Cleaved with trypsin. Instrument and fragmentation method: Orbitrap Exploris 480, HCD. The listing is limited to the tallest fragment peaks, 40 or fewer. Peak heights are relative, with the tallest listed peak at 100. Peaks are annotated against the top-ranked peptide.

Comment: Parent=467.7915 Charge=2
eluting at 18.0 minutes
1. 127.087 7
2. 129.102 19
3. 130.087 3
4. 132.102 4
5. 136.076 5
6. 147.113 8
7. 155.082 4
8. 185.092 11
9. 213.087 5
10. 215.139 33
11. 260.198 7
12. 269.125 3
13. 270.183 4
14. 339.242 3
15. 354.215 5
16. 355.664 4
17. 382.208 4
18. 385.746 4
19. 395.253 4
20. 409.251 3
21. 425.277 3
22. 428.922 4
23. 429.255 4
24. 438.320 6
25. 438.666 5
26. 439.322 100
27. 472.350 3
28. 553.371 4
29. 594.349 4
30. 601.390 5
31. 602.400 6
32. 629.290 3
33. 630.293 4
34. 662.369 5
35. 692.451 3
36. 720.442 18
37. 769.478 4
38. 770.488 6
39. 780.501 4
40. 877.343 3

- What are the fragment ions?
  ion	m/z
y2 +PV	215.139
y4 +PL	425.277
y5 +K	553.371
y7 +NI	780.501
b2 +GP	155.082
b3 +N	269.125
b4 +I	382.208
b7 +KPL	720.442
b8^2 +P	409.251
a2	127.087
a4	354.215
a7	692.451
internal IKP	339.242

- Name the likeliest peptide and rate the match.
  GPNIKPLPV [very strong]